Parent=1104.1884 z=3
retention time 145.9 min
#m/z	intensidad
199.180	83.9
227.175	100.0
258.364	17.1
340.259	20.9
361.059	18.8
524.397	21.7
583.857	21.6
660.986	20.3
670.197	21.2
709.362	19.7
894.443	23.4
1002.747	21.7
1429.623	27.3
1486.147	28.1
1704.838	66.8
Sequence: IILLDYDESEDYHPQKDNEVLYEWQR
Match confidence: 60%
Other candidates: none in contention
Peaks accounted for:
199.18 a2
227.18 b2
340.26 b3
894.44 y6
1429.62 y22++
1486.15 y23++
1704.84 y13

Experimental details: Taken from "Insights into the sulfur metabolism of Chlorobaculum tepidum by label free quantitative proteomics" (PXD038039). The analysed material came from Chlorobaculum tepidum TLS. Peptides were generated by digestion with trypsin. The technique used to fragment the peptides was HCD.